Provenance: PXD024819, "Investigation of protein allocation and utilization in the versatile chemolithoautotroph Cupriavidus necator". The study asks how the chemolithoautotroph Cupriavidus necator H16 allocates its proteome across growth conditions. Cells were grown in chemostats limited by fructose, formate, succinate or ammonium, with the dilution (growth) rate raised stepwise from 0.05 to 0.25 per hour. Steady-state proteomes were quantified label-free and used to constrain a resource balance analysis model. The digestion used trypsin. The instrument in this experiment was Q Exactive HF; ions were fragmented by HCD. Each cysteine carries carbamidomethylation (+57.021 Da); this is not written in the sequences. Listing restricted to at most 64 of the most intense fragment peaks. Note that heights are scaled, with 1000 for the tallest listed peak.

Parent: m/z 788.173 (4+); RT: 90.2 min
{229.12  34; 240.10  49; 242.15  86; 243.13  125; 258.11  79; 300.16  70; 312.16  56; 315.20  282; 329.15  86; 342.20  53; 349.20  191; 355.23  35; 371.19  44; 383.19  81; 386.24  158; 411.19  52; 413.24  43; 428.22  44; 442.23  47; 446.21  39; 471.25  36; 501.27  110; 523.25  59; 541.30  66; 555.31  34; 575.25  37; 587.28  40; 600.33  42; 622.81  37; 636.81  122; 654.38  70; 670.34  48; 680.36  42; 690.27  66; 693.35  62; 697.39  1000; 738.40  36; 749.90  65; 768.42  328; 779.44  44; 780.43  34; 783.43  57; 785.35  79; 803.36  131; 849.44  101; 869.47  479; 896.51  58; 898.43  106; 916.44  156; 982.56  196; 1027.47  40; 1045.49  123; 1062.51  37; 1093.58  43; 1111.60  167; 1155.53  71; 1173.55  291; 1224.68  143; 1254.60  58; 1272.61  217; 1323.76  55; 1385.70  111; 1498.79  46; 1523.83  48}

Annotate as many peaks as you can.
- 229.12: internal VE
- 240.10: internal EQ-H2O
- 242.15: internal LQ
- 243.13: internal LE
- 258.11: internal EQ
- 300.16: internal AEV
- 312.16: internal PVD
- 315.20: y3
- 329.15: internal QAE
- 342.20: internal DLL
- 349.20: y7^2
- 355.23: internal LLQ
- 371.19: internal LEQ
- 383.19: internal APVD
- 386.24: y4
- 413.24: internal AEVL
- 442.23: internal LQAE
- 446.21: b5
- 471.25: internal EDLL
- 501.27: y5
- 575.25: b6
- 600.33: y6
- 680.36: y7-NH3
- 690.27: b7
- 697.39: y7
- 768.42: y8
- 785.35: b8-H2O
- 803.36: b8
- 869.47: y9
- 898.43: b9-H2O
- 916.44: b9
- 982.56: y10
- 1027.47: b10-H2O
- 1045.49: b10
- 1093.58: y11-H2O
- 1111.60: y11
- 1155.53: b11-H2O
- 1173.55: b11
- 1224.68: y12
- 1254.60: b12-H2O
- 1272.61: b12
- 1323.76: y13
- 1385.70: b13
- 1498.79: b14
- 1523.83: y15

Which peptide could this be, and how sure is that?
1. MGTGVEDLLEQVLLQAEVLELTAPVDAPAK, 99%

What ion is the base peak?
mz=697.39; ion=y7; description=the last 7 residues (PVDAPAK), charge 1+